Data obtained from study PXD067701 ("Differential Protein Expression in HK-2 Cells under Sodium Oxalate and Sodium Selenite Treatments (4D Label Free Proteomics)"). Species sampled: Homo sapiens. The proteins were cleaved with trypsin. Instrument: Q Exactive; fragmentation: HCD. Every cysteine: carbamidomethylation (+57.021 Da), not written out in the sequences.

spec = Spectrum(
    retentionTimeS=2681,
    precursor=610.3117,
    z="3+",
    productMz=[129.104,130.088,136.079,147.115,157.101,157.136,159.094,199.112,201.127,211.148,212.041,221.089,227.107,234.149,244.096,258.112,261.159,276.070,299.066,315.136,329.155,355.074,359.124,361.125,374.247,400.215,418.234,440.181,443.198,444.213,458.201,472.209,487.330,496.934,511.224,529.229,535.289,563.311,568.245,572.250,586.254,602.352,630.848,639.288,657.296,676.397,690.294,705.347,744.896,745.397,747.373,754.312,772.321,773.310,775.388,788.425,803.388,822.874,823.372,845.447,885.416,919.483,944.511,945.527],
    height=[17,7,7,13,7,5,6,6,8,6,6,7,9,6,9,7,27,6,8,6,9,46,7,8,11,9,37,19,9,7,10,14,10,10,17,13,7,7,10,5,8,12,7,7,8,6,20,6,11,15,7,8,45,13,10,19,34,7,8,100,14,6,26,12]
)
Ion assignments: 147.12 y1 +K, 234.15 y2 +S, 772.32 y6, 885.42 y7 +L, 443.20 y7(2+), 529.23 y9(2+) +DG, 261.16 b2 +FL, 374.25 b3 +I, 487.33 b4 +L, 944.51 b9, 129.10 y1-H2O, 130.09 y1-NH3, 754.31 y6-H2O
Best match: FLILGDIDGLM[Oxidation]DEFSK
Probability correct: 0.90
Next best: none
Modified residues: oxidation on M11; Cleavages seen: 8 of 15; From protein: Nuclear pore complex protein Nup107 (NUP107, P57740); Order not shown by the fragments: F1-L2, G5-I7, D8-G9, M11-F14